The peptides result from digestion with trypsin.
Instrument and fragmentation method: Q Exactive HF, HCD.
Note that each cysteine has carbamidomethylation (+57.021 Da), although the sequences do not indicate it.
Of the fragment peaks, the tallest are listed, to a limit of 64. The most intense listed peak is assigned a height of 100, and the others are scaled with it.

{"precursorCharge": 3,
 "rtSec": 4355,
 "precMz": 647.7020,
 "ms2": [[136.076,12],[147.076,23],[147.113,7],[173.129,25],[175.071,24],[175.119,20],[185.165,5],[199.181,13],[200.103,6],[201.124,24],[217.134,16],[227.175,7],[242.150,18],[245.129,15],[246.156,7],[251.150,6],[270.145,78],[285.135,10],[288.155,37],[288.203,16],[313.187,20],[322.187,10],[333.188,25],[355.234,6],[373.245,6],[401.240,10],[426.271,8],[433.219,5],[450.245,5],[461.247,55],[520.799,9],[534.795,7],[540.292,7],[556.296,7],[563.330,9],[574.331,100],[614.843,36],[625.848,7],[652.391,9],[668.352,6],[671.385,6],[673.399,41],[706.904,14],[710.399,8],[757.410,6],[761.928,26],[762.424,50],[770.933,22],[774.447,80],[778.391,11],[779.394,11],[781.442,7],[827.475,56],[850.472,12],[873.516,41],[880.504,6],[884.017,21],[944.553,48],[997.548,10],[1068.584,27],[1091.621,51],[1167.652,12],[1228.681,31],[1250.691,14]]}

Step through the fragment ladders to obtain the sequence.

A precursor at m/z 647.7020 with charge 3+ means a neutral mass of 1940.084 Da.

Reading the y ions from the C-terminus, with water plus a proton (19.018) as the start:
y1 175.119: +156.101 = R
y2 246.156: +71.037 = A
y3 333.188: +87.032 = S
y4 461.247: +128.059 = Q
y5 574.331: +113.084 = L/I
y6 673.399: +99.068 = V
y7 774.447: +101.048 = T
y8 873.516: +99.069 = V
y9 944.553: +71.037 = A
y10 1091.621: +147.068 = F
y11 1228.681: +137.060 = H
Taking the last y ion from MH+ leaves 712.41 = a gap (residues unknown)

Take a proton (1.007) as the start and read the b series from the N-terminus:
b2 175.071: +174.064 = possibly S + S
b3 288.155: +113.084 = L/I
b4 401.240: +113.085 = L/I
b? 850.472: +449.232 = a gap (residues unknown)
b? 997.548: +147.076 = F
b? 1068.584: +71.036 = A
b? 1167.652: +99.068 = V

From b 401.240, y 1228.681 and the neutral mass: 312.18 = a gap (residues unknown)

Reading, N- to C-terminus: {174.064}LL{312.18}HFAVTVLQSAR (unresolved stretches are given as masses). L = Leu or Ile.

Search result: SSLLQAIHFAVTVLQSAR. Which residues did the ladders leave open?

174.064 Da is SS, whose residues add up to 174.064.
312.18 Da is QAI, whose residues add up to 312.180.
Total: 1940.084 Da calculated, 1940.084 Da from the precursor.

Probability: 99%
Labelled peaks: a2 147.076, int. SL-CO 173.129, b2 175.071, y1 175.119, int. LL-CO 199.181, int. QA 200.103, int. SL 201.124, int. LL 227.175, int. LQ 242.150, y2 246.156, int. IH 251.150, b3-H2O 270.145, int. HF 285.135, b3 288.155, int. LQA 313.187, int. AIH 322.187, y3 333.188, int. LLQ 355.234, a4 373.245, b4 401.240, int. LLQA 426.271, int. QAIH 450.245, y4 461.247, b10^2+ 534.795, y5 574.331, y11^2+ 614.843, b12-H2O^2+ 625.848, y12^2+ 671.385, y6 673.399, y13^2+ 706.904, y14-H2O^2+ 761.928, y14-NH3^2+ 762.424, y14^2+ 770.933, y7 774.447, y15^2+ 827.475, b8 850.472, y8 873.516, y16^2+ 884.017, y9 944.553, b9 997.548, b10 1068.584, y10 1091.621, b11 1167.652, y11 1228.681, b12-H2O 1250.691